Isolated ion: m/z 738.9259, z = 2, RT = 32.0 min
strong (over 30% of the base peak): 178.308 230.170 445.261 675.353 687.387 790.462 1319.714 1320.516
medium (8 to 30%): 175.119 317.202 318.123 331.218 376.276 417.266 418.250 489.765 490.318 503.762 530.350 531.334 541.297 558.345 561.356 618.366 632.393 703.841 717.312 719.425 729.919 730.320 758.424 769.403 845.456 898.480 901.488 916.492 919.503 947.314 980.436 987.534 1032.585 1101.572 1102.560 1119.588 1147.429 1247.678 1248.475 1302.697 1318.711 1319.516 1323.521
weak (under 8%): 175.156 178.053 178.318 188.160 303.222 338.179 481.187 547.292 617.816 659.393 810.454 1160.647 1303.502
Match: [TMT6plex]-SQLEASAANK[TMT6plex] - 99%
Chemical formula: C57[13C]8H111N15[15N]2O21
Theoretical neutral mass: 1475.8350 Da
Error: +1.6 ppm
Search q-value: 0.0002
Order not shown by the fragments: none
Peaks accounted for: tag ion = 230.170 | b4 = 687.387 | b2 = 445.261 | y6 = 790.462 | b5 = 758.424 | y5 = 719.425 | y7 = 919.503 | b6 = 845.456 | b1 = 317.202 | precursor-H2O^2 = 729.919 | y1 = 376.276 | y3 = 561.356 | y2 = 490.318 | y8 = 1032.585 | b7 = 916.492 | b3 = 558.345 | y4 = 632.393 | b8 = 987.534 | a3 = 530.350 | b9 = 1101.572 | a2 = 417.266 | y7-H2O = 901.488 | b7-H2O = 898.480 | y9 = 1160.647 | a4 = 659.393

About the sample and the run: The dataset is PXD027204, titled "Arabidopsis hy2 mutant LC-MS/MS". The biological material was derived from Arabidopsis thaliana. Seedlings lysed in urea/SDS buffer, FASP digestion, TMT6 labelling, offline pre-fractionation on Ultimate 3000, nano-LC-MS/MS on Orbitrap Fusion Lumos with EASY-nLC; Proteome Discoverer 2.1 and Scaffold Q+. Recorded for this sample: strain: Col-4; material: seedlings; genotype: wild type; medium: half-strength Murashige and Skoog, 1% sucrose, agar; fraction: 5. Digestion of the proteins employed trypsin. Tandem mass spectra were obtained on Orbitrap Fusion Lumos by means of HCD fragmentation.